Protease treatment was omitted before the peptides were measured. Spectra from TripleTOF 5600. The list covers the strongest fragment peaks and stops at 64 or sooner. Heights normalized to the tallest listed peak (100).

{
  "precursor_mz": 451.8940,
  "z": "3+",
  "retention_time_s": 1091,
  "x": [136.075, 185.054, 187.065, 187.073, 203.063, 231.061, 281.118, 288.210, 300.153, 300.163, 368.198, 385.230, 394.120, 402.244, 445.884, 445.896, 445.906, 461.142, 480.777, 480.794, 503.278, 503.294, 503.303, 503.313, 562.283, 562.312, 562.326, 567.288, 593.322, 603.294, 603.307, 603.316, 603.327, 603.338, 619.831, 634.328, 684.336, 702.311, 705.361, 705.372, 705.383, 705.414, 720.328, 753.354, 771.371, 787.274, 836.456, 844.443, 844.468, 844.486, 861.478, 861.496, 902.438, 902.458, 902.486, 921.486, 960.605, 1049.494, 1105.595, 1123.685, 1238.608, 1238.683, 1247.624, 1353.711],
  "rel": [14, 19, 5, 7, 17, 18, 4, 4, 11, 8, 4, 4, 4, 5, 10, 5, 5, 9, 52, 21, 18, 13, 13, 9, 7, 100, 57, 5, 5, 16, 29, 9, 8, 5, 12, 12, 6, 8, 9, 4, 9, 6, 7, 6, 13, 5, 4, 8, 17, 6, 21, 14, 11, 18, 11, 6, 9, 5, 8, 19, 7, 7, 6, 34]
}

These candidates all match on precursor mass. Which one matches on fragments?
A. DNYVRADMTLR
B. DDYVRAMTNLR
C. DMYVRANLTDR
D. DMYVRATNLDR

B = DDYVRAMTNLR. A count of matched b and y ions gives 3 for A, 13 for B, 2 for C and 2 for D.

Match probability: 99%
Fragment annotation: immonium Y 136.075; a2 203.063; b2 231.061; y2 288.210; y3-NH3 385.230; b3 394.120; y3 402.244; precursor-H2O 3+ 445.884; y8 2+ 480.777; y4 503.294; y9 2+ 562.312; y10 2+ 619.831; y5 634.328; b6-H2O 702.311; y6 705.372; b6 720.328; y7-NH3 844.443; y7 861.478; y9-H2O 1105.595; y10 1238.608